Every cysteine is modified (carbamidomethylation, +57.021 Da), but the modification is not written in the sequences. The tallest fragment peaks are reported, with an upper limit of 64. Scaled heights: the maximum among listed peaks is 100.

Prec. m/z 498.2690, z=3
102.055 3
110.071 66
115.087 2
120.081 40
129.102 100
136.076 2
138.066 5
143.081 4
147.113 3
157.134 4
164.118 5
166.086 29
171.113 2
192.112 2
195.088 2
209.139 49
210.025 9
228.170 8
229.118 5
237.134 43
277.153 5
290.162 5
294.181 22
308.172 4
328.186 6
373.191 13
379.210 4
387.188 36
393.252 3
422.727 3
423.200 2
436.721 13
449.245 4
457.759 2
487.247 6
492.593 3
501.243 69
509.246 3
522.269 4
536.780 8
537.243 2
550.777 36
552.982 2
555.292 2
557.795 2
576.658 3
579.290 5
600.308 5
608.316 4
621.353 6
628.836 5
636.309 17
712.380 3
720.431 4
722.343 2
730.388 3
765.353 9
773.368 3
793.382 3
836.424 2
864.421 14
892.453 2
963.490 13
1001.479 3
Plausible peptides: {"HVAAAEGHVEVVKF": 0.99}
Modified residues: none
Mass error: +1.2 ppm
Bonds covered: 11 of 13
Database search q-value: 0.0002
From protein: Glutaminase kidney isoform, mitochondrial (GLS, O94925)
Species: Homo sapiens
Residues the ladder does not order: H1-V2, A5-E6
Fragment matches: 166.086: y1 +F; 294.181: y2 +K; 393.252: y3 +V; 720.431: y6 +VEV; 457.759: y8++ +GH; 557.795: y10++ +AE; 628.836: y12++ +AA; 237.134: b2 +HV; 308.172: b3 +A; 379.210: b4 +A; 579.290: b6 +AE; 636.309: b7 +G; 773.368: b8 +H; 387.188: b8++; 436.721: b9++ +V; 1001.479: b10 +E; 501.243: b10++; 550.777: b11++ +V; 600.308: b12++ +V; 277.153: y2-NH3; 449.245: y8-NH3++; 290.162: b3-H2O; 209.139: a2; 608.316: a7; 492.593: prec-NH3+++; 115.087: int. AA-CO; 143.081: int. AA; 171.113: int. VA; 195.088: int. GH; 228.170: int. VK; 229.118: int. VE; 328.186: int. VEV; 423.200: int. EGHV; 102.055: immonium E; 110.071: immonium H; 120.081: immonium F

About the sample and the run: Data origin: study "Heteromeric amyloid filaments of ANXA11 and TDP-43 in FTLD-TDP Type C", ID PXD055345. The analysed material came from Homo sapiens. The sample: material: prefrontal cortex, sarkosyl-insoluble filament extract; clinical group: FTLD-TDP type C; extract: sarkosyl-insoluble, chymotrypsin digest; fraction: 3. The digest was prepared with chymotrypsin. Instrument: Q Exactive Plus (fragmentation by HCD).